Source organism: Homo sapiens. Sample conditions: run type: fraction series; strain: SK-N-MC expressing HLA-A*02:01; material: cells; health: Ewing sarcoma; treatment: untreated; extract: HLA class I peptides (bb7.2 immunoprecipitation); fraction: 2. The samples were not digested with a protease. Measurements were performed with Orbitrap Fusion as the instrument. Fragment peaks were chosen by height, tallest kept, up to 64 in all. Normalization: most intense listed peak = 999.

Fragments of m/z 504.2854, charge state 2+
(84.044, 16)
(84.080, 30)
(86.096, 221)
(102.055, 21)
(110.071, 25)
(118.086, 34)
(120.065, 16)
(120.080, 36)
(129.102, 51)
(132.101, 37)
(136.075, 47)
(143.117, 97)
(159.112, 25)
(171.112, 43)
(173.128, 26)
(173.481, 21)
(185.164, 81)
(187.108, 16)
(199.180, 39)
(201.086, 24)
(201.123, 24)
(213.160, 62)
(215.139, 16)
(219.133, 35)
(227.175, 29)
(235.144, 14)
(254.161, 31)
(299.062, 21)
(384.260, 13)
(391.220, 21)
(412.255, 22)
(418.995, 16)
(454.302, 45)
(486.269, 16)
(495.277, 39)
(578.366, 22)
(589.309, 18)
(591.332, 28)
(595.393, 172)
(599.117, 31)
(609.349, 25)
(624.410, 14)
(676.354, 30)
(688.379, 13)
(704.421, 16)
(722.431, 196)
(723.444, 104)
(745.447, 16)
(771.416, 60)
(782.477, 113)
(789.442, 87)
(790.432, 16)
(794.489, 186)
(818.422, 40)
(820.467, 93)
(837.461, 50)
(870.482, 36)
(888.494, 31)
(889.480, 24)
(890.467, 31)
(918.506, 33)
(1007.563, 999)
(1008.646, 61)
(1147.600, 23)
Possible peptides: {"AVDPRHLSL": "almost certain"}
Modified residues: none
Calculated monoisotopic mass: 1006.5560 Da
Error: +0.3 ppm
Share of listed intensity explained: 53%
Bond coverage: 6 of 8
Source protein: DNA-directed RNA polymerase I subunit RPA1 (POLR1A, O95602)
Position in protein: 1635-1643
Observed mass: 1006.556 Da
Peaks accounted for:
(84.044, 16) unassigned
(84.080, 30) unassigned
(86.096, 221) immonium L/I
(102.055, 21) unassigned
(110.071, 25) immonium H
(118.086, 34) unassigned
(120.065, 16) unassigned
(120.080, 36) unassigned
(129.102, 51) unassigned
(132.101, 37) y1
(136.075, 47) unassigned
(143.117, 97) a2
(159.112, 25) unassigned
(171.112, 43) b2
(173.128, 26) unassigned
(173.481, 21) unassigned
(185.164, 81) unassigned
(187.108, 16) unassigned
(199.180, 39) unassigned
(201.086, 24) unassigned
(201.123, 24) y2-H2O
(213.160, 62) unassigned
(215.139, 16) unassigned
(219.133, 35) y2
(227.175, 29) unassigned
(235.144, 14) y4++
(254.161, 31) unassigned
(299.062, 21) unassigned
(384.260, 13) unassigned
(391.220, 21) PRH internal
(412.255, 22) unassigned
(418.995, 16) unassigned
(454.302, 45) unassigned
(486.269, 16) unassigned
(495.277, 39) p-H2O++
(578.366, 22) unassigned
(589.309, 18) unassigned
(591.332, 28) PRHLS internal
(595.393, 172) unassigned
(599.117, 31) unassigned
(609.349, 25) unassigned
(624.410, 14) unassigned
(676.354, 30) b6
(688.379, 13) unassigned
(704.421, 16) y6-H2O
(722.431, 196) y6
(723.444, 104) unassigned
(745.447, 16) unassigned
(771.416, 60) b7-H2O
(782.477, 113) unassigned
(789.442, 87) b7
(790.432, 16) unassigned
(794.489, 186) unassigned
(818.422, 40) unassigned
(820.467, 93) unassigned
(837.461, 50) y7
(870.482, 36) unassigned
(888.494, 31) unassigned
(889.480, 24) unassigned
(890.467, 31) unassigned
(918.506, 33) y8-H2O
(1007.563, 999) p
(1008.646, 61) unassigned
(1147.600, 23) unassigned